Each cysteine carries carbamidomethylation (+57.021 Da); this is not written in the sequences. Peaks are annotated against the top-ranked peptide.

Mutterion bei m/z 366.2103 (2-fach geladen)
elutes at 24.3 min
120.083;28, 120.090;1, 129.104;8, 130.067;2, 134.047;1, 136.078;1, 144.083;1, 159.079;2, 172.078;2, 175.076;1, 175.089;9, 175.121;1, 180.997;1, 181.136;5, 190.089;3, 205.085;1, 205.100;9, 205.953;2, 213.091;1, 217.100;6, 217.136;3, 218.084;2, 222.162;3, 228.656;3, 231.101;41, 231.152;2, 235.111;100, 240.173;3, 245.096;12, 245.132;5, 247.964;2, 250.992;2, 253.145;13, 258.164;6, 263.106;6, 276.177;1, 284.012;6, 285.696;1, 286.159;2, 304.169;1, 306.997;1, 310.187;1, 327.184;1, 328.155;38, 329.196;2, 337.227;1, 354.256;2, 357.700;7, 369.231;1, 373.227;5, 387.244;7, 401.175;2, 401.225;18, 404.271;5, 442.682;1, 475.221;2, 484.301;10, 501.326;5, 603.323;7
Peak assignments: 134.047 [y(1)]; 231.101 [y(2)]; 328.155 [y(3)]; 475.221 [y(4)]; 603.323 [y(5)]; 404.271 [b(3)]; 501.326 [b(4)]; 213.091 [y(2)-H2O]; 240.173 [b(2)-NH3]; 387.244 [b(3)-NH3]; 484.301 [b(4)-NH3]; 357.700 [precursor-NH3 2+]; 373.227 [int. KFP]; 120.083 [imm(F)]
Putative peptide: KKFPPD
Estimated confidence: confident
Alternatives: none
Mods: none; Calculated monoisotopic mass: 730.4014 Da; Residues the ladder does not order: none

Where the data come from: The analysed material came from Homo sapiens. The spectra were recorded with HCD fragmentation.